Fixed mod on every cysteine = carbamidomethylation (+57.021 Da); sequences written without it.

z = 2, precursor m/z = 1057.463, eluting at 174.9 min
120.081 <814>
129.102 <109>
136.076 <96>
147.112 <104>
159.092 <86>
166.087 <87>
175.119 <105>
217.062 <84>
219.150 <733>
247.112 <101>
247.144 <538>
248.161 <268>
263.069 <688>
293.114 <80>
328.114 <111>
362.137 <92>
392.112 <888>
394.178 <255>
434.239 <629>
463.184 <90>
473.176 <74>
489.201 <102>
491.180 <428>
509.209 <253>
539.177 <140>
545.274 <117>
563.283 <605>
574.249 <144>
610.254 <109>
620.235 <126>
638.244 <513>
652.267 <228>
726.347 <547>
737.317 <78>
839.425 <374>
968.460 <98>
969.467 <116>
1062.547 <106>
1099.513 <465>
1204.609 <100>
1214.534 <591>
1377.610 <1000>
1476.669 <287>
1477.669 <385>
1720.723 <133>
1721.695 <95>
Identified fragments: y1 +K at 147.11 | y2 +T at 248.16 | y3 +W at 434.24 | y4 +E at 563.28 | y5 +Y at 726.35 | y6 +L at 839.43 | y7 +E at 968.46 | y8 +M at 1099.51 | y9 +D at 1214.53 | y10 +Y at 1377.61 | y11 +V at 1476.67 | y13 +DE at 1720.72 | b2 +FV at 247.14 | b3 +M[Oxidation] at 394.18 | b4 +D at 509.21 | b5 +E at 638.24 | b6 +V at 737.32 | y1-H2O at 129.10 | y4-H2O at 545.27 | b5-CH4SO at 574.25 | b5-H2O at 620.24 | a2 at 219.15 | a5 at 610.25 | int(VM[Oxidation]) at 247.11 | int(M[Oxidation]D) at 263.07 | int(YE) at 293.11 | int(VM[Oxidation]D) at 362.14 | int(M[Oxidation]DE) at 392.11 | int(DMEL) at 489.20 | int(VM[Oxidation]DE) at 491.18 | int(YDME) at 539.18 | imm F at 120.08 | imm Y at 136.08 | imm W at 159.09 | y7 iso1 at 969.47 | y11 iso1 at 1477.67
Top hit: FVM[Oxidation]DEVYDMELYEWTK
Estimated probability: 99%
Chemical formula: C97H136N18O31S2 | Calculated monoisotopic mass: 2112.9060 Da

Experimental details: Protease used: trypsin. MS used: Q Exactive.